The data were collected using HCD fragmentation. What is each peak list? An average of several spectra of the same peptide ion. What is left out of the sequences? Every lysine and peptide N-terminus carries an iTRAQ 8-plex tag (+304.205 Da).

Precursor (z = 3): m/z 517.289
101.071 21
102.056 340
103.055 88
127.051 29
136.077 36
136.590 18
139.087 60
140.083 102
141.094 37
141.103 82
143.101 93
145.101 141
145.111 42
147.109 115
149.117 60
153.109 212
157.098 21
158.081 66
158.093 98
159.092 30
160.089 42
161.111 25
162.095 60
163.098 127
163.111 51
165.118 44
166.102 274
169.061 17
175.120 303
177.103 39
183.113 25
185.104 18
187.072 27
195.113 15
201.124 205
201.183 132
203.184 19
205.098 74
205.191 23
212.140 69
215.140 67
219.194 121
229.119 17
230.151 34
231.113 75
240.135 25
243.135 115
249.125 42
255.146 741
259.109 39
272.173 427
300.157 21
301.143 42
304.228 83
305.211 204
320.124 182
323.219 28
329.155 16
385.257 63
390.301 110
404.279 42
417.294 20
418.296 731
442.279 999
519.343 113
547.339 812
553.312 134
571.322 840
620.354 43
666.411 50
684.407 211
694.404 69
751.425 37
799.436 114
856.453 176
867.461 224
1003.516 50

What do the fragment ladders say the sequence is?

The precursor is at m/z 517.289, its charge is 3+, and its neutral mass is 1548.845 Da.

y ions in order from the C-terminus, measured from water plus a proton (19.018):
y1 175.120: +156.102 = R
y2 272.173: +97.053 = P
y3 385.257: +113.084 = L/I
y4 442.279: +57.022 = G
y5 571.322: +129.043 = E
y6 684.407: +113.085 = L/I
y7 799.436: +115.029 = D
y8 856.453: +57.017 = G
y9 1003.516: +147.063 = F
Step from the final y ion to the whole peptide (MH+): 546.34 = a gap that could be E + L/I, after taking off the terminal +304.21

b ladder, read from the N-terminal end, beginning with a proton (1.007):
b1 418.296: +417.289 = L/I with the terminal +304.21
b2 547.339: +129.043 = E
b3 694.404: +147.065 = F
b4 751.425: +57.021 = G

The peptide comes out as LEFGDIEGLPR, calculated mass 1548.845 Da. The masses do not tell L from I, so that choice is not read from the ladders.

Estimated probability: 0.99
Fragment assignments: 102.056 imm. E, 136.590 y2 2+, 158.093 y1-NH3, 169.061 EG-H2O internal, 175.120 y1, 177.103 FG-CO internal, 187.072 EG internal, 201.124 DI-CO internal, 205.098 FG internal, 215.140 IE-CO internal, 229.119 DI internal, 243.135 IE internal, 255.146 y2-NH3, 272.173 y2, 300.157 IEG internal, 305.211 intact tag, 320.124 FGD internal, 385.257 y3, 390.301 a1, 418.296 b1, 442.279 y4, 519.343 a2, 547.339 b2, 553.312 y5-H2O, 571.322 y5, 666.411 a3, 684.407 y6, 694.404 b3, 751.425 b4, 799.436 y7, 856.453 y8, 1003.516 y9